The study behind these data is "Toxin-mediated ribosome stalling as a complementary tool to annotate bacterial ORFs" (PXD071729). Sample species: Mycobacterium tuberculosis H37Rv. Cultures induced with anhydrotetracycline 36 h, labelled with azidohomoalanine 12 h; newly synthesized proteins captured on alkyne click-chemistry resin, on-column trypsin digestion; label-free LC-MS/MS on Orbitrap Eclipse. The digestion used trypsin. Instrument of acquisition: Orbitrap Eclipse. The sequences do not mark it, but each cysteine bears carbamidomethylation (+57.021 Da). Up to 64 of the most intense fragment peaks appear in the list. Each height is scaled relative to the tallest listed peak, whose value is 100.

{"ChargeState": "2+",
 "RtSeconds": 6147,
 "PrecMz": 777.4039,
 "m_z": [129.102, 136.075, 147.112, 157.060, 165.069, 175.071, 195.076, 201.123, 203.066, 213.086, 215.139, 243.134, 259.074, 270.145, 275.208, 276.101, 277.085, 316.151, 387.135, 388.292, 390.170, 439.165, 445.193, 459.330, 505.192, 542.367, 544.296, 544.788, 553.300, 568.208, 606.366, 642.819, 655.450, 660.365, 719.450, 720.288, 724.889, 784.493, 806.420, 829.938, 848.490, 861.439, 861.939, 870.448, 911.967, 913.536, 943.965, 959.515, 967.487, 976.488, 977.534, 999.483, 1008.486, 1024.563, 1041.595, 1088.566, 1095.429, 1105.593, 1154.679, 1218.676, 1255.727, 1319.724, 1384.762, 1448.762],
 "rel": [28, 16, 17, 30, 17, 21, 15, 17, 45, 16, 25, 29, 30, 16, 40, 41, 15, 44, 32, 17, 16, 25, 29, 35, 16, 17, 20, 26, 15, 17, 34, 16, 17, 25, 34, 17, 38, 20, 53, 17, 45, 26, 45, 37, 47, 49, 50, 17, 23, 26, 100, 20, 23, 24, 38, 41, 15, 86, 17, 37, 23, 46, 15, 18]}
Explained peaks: 147.112 y1, 642.819 y11²⁺, 553.300 b6, 129.102 y1-H2O
Plausible peptides:
  VVAPDAFFQFPTSK: 0.60